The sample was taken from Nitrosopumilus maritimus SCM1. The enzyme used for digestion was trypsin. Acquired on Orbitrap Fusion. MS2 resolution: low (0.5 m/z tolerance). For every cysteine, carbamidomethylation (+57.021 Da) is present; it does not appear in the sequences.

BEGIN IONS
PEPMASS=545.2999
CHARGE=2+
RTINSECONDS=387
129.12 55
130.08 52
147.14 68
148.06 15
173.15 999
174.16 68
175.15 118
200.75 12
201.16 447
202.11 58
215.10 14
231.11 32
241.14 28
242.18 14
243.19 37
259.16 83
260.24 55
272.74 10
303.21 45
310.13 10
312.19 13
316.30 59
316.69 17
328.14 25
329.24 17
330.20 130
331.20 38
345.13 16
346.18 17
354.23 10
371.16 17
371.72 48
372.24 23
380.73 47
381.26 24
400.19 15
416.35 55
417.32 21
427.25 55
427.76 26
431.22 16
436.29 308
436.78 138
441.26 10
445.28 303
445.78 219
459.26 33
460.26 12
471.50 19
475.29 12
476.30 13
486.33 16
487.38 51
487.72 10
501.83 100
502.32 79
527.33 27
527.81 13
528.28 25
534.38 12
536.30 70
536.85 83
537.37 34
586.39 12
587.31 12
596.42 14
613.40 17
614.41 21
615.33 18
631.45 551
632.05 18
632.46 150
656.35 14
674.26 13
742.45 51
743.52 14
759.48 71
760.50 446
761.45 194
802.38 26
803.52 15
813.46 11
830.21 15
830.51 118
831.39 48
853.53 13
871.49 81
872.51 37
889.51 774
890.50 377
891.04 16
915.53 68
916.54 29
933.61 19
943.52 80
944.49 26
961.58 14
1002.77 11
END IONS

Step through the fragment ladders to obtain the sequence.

The uncharged mass of the precursor at m/z 545.2999 (2+) is 1088.585 Da.

y ladder as read from the C-terminus, with water plus a proton (19.018) as the base:
y1 175.15: +156.13 = R
y2 303.21: +128.06 = K/Q
y3 416.35: +113.14 = L/I
y4 487.38: +71.03 = A
y6 631.45: +144.07 = a gap that may be G + S (this step gives no order)
y7 760.50: +129.05 = E
y8 889.51: +129.01 = E
Interval from the last y ion to the full peptide (MH+): 200.08 = a gap that may be A + E, or L/I + S, or T + V (this step gives no order)

The b ladder begins at 1.007 (a proton) and is read from the N-terminus:
b2 201.16: +200.15 = a gap that may be A + E, or L/I + S, or T + V (this step gives no order)
b3 330.20: +129.04 = E
b4 459.26: +129.06 = E
b(n) 915.53: +456.27 = an unassigned stretch
MH+ - H2O - last b ion: 156.05 = R

These steps get as far as {200.15}EE{144.07}AL(K/Q)R, leaving the gaps open. Any L could be I.

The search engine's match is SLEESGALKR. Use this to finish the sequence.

The gap of 200.15 is SL, calculated 200.116.
The gap of 144.07 is SG, calculated 144.053.
Whole peptide: calculated 1088.583 Da, measured 1088.585.

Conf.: firm, 99%
Matched peaks:
mz,ion
175.15,y1
303.21,y2
416.35,y3
487.38,y4
631.45,y6
316.30,y6++
760.50,y7
380.73,y7++
889.51,y8
445.28,y8++
501.83,y9++
201.16,b2
330.20,b3
459.26,b4
915.53,b9
527.33,y5-NH3
614.41,y6-NH3
742.45,y7-H2O
871.49,y8-H2O
436.29,y8-H2O++
173.15,a2
536.30,p-H2O++
417.32,y3 isotope
460.26,b4 isotope
743.52,y7-H2O isotope
761.45,y7 isotope
890.50,y8 isotope
916.54,b9 isotope